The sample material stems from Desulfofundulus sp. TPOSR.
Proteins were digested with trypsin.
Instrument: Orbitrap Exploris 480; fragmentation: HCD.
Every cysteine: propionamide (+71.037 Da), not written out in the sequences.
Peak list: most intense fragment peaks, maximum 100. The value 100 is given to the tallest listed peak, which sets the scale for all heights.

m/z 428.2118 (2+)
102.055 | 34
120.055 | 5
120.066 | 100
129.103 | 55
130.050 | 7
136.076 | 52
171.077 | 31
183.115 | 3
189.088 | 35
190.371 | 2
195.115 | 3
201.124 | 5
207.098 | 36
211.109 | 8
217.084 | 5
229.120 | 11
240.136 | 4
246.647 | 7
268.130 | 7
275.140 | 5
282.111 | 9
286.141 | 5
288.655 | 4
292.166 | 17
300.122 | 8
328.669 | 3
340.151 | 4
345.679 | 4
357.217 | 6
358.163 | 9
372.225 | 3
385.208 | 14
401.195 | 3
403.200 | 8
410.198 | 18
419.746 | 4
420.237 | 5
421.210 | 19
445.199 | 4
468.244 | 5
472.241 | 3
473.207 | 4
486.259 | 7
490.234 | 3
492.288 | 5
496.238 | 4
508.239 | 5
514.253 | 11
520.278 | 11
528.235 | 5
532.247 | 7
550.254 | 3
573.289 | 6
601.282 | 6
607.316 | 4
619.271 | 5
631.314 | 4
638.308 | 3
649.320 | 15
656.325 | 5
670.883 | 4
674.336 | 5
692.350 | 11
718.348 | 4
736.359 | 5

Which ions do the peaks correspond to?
[(120.066, "y1"), (207.098, "y2"), (692.350, "y6"), (292.166, "b2"), (421.210, "b3"), (520.278, "b4"), (649.320, "b5"), (736.359, "b6"), (102.055, "y1-H2O"), (189.088, "y2-H2O"), (674.336, "y6-H2O"), (275.140, "b2-NH3"), (403.200, "b3-H2O"), (631.314, "b5-H2O"), (718.348, "b6-H2O"), (201.124, "int(EV-CO)"), (211.109, "int(EV-H2O)"), (217.084, "int(ES)"), (229.120, "int(EV)"), (340.151, "int(EVE-H2O)"), (357.217, "int(KEV)"), (358.163, "int(EVE)"), (486.259, "int(KEVE)"), (136.076, "immonium Y")]

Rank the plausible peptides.
YKEVEST [very strong, 99%]

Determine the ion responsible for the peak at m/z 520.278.
The ion at m/z 520.278 is b4, corresponding to the first 4 residues (YKEV), charge 1+.

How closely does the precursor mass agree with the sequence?
Calc. m/z 428.2084, error +8.0 ppm.

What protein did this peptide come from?
Solute:Na+ symporter, SSS family (SAMN02745219_02828, A0A1M6KAJ2, Desulfofundulus thermosubterraneus), residues 500 to 506.

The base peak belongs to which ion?
That's y1 at m/z 120.066, in other words the last residue (T), charge 1+.